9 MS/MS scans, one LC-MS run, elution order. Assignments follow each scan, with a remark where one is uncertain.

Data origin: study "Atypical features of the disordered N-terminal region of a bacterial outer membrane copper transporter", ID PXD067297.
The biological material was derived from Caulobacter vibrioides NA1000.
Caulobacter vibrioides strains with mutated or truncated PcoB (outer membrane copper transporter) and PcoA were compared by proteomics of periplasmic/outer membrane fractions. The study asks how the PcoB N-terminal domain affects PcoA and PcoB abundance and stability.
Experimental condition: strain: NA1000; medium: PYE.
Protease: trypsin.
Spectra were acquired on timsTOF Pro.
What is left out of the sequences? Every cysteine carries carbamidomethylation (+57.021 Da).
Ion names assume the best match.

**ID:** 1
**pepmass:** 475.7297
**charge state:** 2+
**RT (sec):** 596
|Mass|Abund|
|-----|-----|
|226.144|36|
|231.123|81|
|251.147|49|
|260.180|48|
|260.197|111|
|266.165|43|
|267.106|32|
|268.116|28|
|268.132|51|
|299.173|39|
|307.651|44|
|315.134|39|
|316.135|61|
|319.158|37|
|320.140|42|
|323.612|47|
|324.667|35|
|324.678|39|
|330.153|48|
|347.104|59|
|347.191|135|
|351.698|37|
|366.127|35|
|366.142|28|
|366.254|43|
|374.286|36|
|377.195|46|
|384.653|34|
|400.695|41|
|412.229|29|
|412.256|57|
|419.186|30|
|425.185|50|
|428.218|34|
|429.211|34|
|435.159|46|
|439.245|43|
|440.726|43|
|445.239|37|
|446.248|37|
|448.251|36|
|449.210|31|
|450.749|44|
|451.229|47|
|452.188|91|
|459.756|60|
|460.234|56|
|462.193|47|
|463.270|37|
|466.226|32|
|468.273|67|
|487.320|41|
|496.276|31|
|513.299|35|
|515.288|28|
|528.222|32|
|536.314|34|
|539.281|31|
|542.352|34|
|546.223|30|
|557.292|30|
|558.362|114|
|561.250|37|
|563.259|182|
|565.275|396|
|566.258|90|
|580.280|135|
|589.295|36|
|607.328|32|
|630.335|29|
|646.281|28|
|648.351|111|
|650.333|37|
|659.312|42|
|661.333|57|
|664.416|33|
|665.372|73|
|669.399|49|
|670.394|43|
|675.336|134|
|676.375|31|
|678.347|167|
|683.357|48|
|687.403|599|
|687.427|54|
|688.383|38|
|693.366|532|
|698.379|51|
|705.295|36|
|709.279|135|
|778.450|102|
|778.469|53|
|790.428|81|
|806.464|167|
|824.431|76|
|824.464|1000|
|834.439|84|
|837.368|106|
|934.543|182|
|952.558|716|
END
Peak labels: -
Candidate peptides: unassigned

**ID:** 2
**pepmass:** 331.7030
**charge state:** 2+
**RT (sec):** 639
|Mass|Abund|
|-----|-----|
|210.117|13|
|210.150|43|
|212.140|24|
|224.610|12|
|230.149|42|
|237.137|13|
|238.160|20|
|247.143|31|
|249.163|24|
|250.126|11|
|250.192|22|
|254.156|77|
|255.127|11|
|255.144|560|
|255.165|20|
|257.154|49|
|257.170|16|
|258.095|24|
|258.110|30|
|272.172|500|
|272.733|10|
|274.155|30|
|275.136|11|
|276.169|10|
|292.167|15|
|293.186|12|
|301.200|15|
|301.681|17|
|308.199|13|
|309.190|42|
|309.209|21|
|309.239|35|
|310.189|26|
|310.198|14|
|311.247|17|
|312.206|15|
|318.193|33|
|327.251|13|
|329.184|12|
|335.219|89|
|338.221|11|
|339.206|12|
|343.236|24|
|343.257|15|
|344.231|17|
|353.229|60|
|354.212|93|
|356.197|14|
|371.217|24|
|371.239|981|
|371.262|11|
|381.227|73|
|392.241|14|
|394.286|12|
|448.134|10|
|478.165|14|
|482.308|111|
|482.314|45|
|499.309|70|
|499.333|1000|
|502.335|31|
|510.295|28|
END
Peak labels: -
Candidate peptides: unidentified

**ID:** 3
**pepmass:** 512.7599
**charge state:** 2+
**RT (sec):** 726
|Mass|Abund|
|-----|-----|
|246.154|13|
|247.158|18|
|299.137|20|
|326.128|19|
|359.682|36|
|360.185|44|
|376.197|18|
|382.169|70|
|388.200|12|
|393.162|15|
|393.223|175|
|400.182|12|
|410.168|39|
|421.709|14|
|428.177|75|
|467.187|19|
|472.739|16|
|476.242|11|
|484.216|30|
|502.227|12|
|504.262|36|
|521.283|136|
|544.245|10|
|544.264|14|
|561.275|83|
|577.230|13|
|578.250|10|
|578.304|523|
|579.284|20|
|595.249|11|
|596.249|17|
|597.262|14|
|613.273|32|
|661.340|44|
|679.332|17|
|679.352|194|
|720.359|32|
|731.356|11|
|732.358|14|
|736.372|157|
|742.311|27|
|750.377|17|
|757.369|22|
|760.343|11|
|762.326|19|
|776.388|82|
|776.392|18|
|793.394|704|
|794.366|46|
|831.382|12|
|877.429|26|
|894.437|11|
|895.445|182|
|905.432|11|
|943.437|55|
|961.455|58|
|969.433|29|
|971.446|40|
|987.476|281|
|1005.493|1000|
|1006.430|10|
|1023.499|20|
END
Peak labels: -
Candidate peptides: no confident match
Some peaks fit a peptide that may have been co-isolated: QTGGTGQFAR, charge 2, m/z 511.75; its peaks: y(2) 246.15, y(3) 393.22, b(6) 502.23, y(4) 521.28, y(5) 578.30, y(6) 679.35, y(7) 736.37, y(8) 793.39, y(9) 894.44

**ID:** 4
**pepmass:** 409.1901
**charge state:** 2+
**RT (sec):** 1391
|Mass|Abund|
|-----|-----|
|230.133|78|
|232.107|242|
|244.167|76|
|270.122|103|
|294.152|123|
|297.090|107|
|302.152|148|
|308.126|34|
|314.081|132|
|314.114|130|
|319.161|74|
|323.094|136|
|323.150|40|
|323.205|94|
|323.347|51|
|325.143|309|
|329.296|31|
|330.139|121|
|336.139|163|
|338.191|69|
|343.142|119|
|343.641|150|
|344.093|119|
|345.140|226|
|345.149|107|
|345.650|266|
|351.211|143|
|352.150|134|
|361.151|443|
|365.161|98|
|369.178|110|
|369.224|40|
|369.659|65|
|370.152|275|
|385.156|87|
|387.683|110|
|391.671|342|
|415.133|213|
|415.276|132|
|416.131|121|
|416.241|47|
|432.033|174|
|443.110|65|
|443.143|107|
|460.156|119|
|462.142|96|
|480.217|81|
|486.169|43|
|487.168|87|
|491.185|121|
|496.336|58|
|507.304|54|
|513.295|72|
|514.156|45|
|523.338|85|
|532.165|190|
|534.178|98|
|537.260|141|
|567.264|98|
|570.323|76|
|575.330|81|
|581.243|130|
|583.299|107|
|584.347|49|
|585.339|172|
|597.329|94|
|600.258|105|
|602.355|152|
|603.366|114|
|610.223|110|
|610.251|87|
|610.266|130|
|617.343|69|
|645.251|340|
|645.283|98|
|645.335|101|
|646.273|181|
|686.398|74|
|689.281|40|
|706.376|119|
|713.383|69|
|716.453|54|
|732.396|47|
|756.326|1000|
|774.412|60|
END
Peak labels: -
Candidate peptides: unknown

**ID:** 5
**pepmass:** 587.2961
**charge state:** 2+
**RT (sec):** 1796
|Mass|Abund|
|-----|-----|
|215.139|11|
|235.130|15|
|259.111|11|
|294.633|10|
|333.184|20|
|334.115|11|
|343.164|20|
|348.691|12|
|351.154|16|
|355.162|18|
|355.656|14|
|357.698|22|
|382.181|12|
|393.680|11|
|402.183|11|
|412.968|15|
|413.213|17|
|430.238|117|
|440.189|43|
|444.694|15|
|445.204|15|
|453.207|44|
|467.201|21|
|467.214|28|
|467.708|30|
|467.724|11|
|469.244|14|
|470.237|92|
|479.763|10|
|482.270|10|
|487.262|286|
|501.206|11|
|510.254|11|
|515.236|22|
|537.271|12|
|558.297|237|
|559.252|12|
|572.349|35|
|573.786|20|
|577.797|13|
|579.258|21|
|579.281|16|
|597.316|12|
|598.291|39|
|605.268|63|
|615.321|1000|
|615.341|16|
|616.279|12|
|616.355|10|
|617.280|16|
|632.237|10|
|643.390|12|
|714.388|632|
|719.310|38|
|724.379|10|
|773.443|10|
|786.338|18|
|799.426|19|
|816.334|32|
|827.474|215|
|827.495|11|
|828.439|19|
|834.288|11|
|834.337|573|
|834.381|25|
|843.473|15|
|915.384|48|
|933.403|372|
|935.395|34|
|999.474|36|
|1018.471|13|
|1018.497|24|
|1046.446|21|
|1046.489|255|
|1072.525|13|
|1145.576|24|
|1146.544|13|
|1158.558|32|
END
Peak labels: -
Candidate peptides: no confident match
Some peaks fit a peptide that may have been co-isolated: ERDGFNDVIVGAGPSAR, charge 3, m/z 587.29; its peaks: y(4) 430.24, y(5) 487.26, y(6) 558.30, b(5) 605.27, y(7) 615.32, y(8) 714.39, b(6) 719.31, y(9) 827.47, b(7) 834.34, b(8) 933.40, b(9) 1046.49

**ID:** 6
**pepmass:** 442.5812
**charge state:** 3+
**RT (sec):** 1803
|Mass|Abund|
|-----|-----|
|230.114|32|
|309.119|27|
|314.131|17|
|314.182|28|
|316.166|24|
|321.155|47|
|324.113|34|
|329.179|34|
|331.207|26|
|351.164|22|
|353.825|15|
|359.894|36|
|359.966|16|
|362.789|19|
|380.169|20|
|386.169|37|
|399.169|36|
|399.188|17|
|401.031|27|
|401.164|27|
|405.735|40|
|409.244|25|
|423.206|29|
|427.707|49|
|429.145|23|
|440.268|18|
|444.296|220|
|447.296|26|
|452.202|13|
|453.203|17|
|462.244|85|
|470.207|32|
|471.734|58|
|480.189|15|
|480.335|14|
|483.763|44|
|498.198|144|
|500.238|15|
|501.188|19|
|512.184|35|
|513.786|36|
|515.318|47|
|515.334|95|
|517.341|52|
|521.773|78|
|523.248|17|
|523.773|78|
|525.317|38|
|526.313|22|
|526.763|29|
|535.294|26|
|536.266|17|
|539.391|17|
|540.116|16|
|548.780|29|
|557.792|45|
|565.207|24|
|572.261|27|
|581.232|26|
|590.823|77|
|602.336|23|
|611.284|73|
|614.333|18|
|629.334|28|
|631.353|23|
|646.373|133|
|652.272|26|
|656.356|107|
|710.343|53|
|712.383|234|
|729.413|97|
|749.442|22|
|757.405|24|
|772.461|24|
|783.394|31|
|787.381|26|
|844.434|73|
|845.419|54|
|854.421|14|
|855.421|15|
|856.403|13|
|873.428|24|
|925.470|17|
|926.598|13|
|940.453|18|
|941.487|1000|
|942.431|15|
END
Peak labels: -
Candidate peptides: no reliable match

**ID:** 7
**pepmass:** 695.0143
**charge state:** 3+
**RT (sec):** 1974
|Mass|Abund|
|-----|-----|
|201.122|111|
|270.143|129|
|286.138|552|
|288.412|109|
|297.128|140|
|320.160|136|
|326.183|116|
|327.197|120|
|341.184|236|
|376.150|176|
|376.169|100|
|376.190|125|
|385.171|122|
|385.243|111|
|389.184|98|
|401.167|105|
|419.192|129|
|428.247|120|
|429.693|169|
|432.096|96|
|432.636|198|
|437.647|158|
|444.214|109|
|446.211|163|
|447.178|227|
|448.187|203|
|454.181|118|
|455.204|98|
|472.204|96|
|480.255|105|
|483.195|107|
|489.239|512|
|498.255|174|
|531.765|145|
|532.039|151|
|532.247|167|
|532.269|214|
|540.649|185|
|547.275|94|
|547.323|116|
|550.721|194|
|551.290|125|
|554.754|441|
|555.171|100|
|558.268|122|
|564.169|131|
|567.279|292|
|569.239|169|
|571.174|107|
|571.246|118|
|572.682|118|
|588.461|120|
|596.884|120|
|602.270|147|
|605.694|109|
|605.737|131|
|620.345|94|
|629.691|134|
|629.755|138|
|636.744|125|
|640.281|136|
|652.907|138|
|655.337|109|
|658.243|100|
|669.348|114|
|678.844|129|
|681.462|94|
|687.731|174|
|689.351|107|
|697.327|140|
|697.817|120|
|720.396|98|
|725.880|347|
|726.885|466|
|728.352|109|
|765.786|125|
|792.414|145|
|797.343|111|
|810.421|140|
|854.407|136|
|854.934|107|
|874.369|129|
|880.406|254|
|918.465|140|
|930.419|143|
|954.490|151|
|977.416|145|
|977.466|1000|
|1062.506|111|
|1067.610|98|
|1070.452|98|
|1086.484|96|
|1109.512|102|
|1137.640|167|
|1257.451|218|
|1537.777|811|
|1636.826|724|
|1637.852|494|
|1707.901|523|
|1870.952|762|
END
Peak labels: -
Candidate peptides: no peptide assigned

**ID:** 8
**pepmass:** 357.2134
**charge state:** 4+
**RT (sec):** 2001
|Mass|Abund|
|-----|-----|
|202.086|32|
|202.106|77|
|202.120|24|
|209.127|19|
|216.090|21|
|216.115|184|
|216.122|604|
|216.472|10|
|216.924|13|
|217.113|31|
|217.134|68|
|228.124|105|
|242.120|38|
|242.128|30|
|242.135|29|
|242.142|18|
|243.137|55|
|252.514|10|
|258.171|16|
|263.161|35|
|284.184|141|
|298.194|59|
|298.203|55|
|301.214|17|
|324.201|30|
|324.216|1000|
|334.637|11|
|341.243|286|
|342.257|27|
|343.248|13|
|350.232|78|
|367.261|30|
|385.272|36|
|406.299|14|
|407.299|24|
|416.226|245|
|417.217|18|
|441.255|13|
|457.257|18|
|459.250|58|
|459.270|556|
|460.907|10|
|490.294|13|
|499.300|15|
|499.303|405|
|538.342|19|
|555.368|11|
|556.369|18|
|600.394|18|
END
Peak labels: -
Candidate peptides: none found

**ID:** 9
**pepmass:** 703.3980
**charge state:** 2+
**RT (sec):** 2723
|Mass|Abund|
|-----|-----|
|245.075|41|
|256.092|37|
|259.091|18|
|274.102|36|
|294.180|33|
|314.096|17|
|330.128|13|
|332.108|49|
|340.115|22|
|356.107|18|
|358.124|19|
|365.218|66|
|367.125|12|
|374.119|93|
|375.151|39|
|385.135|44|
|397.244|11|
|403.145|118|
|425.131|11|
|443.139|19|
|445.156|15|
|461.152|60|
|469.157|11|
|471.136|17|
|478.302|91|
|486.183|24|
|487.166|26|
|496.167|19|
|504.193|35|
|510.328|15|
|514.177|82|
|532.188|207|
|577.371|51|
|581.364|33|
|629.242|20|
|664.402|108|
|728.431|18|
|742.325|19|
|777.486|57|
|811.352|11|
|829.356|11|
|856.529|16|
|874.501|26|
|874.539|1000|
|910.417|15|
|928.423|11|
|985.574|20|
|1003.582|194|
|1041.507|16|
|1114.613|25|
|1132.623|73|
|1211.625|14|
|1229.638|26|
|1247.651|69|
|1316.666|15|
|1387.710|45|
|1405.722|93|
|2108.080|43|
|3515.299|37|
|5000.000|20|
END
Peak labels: [(1003.58, "y(8)"), (1132.62, "b(10)"), (1114.61, "b(10)-H2O")]
Candidate peptides:
- MTAVGVFNRRVR, probability 0.45
- FNDKASSIRIVR, probability 0.05
Likely co-fragmented peptide: ASDEEPLSVLAFK, charge 2, m/z 703.36; its peaks: b(3) 274.10, y(2) 294.18, y(3) 365.22, b(4) 403.15, y(4) 478.30, b(5) 532.19, y(5) 577.37, b(6) 629.24, y(6) 664.40, b(7) 742.33, y(7) 777.49, b(8) 829.36, y(8) 874.54, b(9) 928.42, b(10) 1041.51, y(11) 1247.65